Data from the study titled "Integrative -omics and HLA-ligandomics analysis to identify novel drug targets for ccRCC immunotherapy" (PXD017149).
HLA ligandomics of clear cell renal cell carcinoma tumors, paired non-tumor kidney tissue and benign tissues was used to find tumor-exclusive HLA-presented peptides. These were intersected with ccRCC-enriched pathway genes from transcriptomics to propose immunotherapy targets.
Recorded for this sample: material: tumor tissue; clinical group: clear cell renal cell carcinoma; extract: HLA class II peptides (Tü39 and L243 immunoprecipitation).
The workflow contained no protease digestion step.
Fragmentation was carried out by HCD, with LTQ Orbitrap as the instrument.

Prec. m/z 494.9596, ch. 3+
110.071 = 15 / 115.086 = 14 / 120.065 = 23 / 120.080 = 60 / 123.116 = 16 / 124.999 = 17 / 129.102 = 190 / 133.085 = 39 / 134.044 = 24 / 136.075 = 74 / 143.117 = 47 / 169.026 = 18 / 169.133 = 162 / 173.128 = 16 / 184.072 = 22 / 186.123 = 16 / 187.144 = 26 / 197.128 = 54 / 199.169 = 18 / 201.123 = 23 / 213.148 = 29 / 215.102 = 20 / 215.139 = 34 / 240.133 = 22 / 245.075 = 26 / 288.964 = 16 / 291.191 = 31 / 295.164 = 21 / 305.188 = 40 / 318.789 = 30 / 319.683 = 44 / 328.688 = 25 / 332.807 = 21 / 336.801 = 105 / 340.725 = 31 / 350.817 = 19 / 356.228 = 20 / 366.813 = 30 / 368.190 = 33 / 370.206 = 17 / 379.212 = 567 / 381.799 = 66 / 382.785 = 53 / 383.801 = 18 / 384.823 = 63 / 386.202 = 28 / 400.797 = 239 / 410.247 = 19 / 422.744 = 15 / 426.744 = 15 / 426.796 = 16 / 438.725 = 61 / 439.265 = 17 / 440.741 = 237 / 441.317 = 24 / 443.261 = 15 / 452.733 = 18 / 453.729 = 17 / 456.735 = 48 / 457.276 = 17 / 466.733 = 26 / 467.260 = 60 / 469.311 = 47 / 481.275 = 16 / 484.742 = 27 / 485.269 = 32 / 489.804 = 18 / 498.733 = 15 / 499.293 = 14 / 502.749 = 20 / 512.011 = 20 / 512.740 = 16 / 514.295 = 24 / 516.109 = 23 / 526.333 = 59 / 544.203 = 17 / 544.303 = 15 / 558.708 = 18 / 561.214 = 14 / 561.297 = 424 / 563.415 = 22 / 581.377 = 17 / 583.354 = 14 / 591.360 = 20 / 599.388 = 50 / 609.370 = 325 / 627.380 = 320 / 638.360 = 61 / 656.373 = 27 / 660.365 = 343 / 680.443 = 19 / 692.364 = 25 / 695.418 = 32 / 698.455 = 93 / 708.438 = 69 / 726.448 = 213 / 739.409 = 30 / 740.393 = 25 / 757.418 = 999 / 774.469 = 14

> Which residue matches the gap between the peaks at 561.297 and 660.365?
The separation is 99.068, consistent with valine (V) at residue mass 99.068.

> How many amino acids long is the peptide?
It contains 15 residues.

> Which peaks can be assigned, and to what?
y1: 120.07
y5: 561.30
y6: 660.37
y7: 757.42
y7^2+: 379.21
b4: 356.23
b5: 469.31
b6: 526.33
b7: 627.38
b8: 726.45
y7-H2O: 739.41
y7-NH3: 740.39
y7-H2O^2+: 370.21
b7-H2O: 609.37
b7-H2O^2+: 305.19
b8-H2O: 708.44
a5: 441.32
a7: 599.39
a8: 698.46
internal VP-CO: 169.13
internal TV-CO: 173.13
internal VP: 197.13
internal TV: 201.12
internal PVGR: 410.25
internal PVGRVE: 638.36

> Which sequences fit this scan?
KIGGIGTVPVGRVET
Probability: 0.99
Alternatives: none

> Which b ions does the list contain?
b4, b5, b6, b7 and b8.

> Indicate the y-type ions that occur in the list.
y1, y5, y6 and y7.

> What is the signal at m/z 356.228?
The ion b4 accounts for m/z 356.228: the first 4 residues (KIGG), charge 1+.

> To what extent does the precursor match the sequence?
With a calculated m/z of 494.9595, the error comes to +0.3 ppm.